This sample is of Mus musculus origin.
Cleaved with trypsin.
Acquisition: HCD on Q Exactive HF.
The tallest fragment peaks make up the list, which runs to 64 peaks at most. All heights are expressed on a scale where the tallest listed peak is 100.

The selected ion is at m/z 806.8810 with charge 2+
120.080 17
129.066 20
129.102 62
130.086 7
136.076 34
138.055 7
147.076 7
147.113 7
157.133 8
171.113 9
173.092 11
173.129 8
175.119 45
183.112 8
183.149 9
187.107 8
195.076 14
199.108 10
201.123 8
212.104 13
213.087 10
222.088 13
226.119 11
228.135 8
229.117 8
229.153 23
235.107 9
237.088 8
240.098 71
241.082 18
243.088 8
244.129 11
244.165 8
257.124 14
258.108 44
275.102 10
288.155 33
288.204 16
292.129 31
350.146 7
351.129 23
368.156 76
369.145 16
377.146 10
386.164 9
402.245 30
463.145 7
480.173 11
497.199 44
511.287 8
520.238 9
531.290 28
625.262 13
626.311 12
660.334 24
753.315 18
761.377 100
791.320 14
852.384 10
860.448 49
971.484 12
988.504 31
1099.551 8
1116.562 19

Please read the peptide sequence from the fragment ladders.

The neutral mass of the precursor (m/z 806.8810, 2+) is 1611.747 Da.

Reading the y ions from the C-terminus, with water plus a proton (19.018) as the start:
y1 175.119: +156.101 = R
y2 288.204: +113.085 = L/I
y3 402.245: +114.041 = N
y4 531.290: +129.045 = E
y5 660.334: +129.044 = E
y6 761.377: +101.043 = T
y7 860.448: +99.071 = V
y8 988.504: +128.056 = Q
y9 1116.562: +128.058 = Q
Step from the final y ion to the whole peptide (MH+): 496.19 = an unassigned stretch

b ions in order from the N-terminus, measured from a proton (1.007):
b 240.098: +239.091 = an unassigned stretch
b 368.156: +128.058 = Q
b 497.199: +129.043 = E
b 625.262: +128.063 = Q
b 753.315: +128.053 = Q
b 852.384: +99.069 = V

That gives <gap 239.091>QEQQVTEENLR; these steps do not settle the rest. Each L may be isoleucine.

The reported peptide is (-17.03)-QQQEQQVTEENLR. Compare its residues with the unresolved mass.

- (-17.03)-QQ: calculated 239.091, observed 239.091
Its calculated mass is 1611.749 Da, and the precursor gives 1611.747.

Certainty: almost certain
Fragment ions: y6 at 761.377, b3 at 368.156, b2 at 240.098, y7 at 860.448, y1 at 175.119, b4 at 497.199, QE internal at 258.108, y8 at 988.504, y3 at 402.245, y4 at 531.290, y5 at 660.334, b3-NH3 at 351.129, y9 at 1116.562, b6 at 753.315, y2 at 288.204, QQ internal at 257.124, b2-H2O at 222.088, a2 at 212.104, b5 at 625.262, y8-NH3 at 971.484, b4-NH3 at 480.173, b7 at 852.384, QQE internal at 386.164, VT-H2O internal at 183.112, VT internal at 201.123, QV internal at 228.135, VT-CO internal at 173.129, b3-H2O at 350.146